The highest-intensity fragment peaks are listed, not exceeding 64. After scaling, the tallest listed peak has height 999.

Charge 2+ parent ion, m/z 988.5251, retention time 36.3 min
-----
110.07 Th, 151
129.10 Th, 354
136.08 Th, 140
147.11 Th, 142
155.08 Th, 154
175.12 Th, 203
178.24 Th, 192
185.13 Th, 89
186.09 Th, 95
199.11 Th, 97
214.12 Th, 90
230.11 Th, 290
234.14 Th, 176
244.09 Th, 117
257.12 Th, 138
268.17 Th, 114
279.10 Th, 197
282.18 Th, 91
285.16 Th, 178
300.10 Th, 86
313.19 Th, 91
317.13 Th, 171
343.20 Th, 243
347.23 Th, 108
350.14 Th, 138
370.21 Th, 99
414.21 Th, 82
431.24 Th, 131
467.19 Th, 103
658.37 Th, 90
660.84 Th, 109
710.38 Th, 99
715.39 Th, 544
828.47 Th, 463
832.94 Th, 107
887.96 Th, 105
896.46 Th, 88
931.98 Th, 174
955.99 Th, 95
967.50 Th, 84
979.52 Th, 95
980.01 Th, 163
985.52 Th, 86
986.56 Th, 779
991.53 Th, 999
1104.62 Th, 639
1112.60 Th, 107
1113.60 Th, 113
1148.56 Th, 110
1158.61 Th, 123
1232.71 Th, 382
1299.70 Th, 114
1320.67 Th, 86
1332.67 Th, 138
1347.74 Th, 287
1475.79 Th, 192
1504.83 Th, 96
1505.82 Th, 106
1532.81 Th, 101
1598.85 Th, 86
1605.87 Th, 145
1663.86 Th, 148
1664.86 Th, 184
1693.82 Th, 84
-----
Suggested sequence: IAQGMQDKLYLGNLGAQR
Chance of being right: 0.99
PTMs: none
Theoretical neutral mass: 1975.0309 Da
From protein: GDP-mannose 4,6-dehydratase (gmd, A0A0H5B1J6)
Observed mass: 1975.036 Da
Fragment ions:
-----
110.07 Th, 151 ?
129.10 Th, 354 ?
136.08 Th, 140 imm(Y)
147.11 Th, 142 ?
155.08 Th, 154 ?
175.12 Th, 203 y1
178.24 Th, 192 ?
185.13 Th, 89 b2
186.09 Th, 95 int QG
199.11 Th, 97 ?
214.12 Th, 90 ?
230.11 Th, 290 ?
234.14 Th, 176 ?
244.09 Th, 117 int QD
257.12 Th, 138 int AQG
268.17 Th, 114 ?
279.10 Th, 197 ?
282.18 Th, 91 ?
285.16 Th, 178 int LGN
300.10 Th, 86 ?
313.19 Th, 91 b3
317.13 Th, 171 int QGM
343.20 Th, 243 ?
347.23 Th, 108 ?
350.14 Th, 138 ?
370.21 Th, 99 b4
414.21 Th, 82 y4-NH3
431.24 Th, 131 y4
467.19 Th, 103 ?
658.37 Th, 90 y6
660.84 Th, 109 ?
710.38 Th, 99 ?
715.39 Th, 544 y7
828.47 Th, 463 y8
832.94 Th, 107 ?
887.96 Th, 105 y16-NH3^2
896.46 Th, 88 y16^2
931.98 Th, 174 y17^2
955.99 Th, 95 ?
967.50 Th, 84 b9-H2O
979.52 Th, 95 precursor-H2O^2
980.01 Th, 163 precursor-NH3^2
985.52 Th, 86 b9
986.56 Th, 779 ?
991.53 Th, 999 y9
1104.62 Th, 639 y10
1112.60 Th, 107 ?
1113.60 Th, 113 ?
1148.56 Th, 110 ?
1158.61 Th, 123 ?
1232.71 Th, 382 y11
1299.70 Th, 114 ?
1320.67 Th, 86 ?
1332.67 Th, 138 ?
1347.74 Th, 287 y12
1475.79 Th, 192 y13
1504.83 Th, 96 ?
1505.82 Th, 106 ?
1532.81 Th, 101 ?
1598.85 Th, 86 ?
1605.87 Th, 145 ?
1663.86 Th, 148 y15
1664.86 Th, 184 y15 iso1
1693.82 Th, 84 ?
-----

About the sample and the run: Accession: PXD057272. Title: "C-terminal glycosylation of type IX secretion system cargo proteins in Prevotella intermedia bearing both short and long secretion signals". Sample organism: Prevotella intermedia ATCC 25611 = DSM 20706. Recorded for this sample: strain: ATCC 25611; medium: brain-heart infusion and tryptic soy broth with hemin, vitamin K and cysteine; time: 24 h growth. Proteolysis was carried out with trypsin. MS instrument: Orbitrap Fusion Lumos.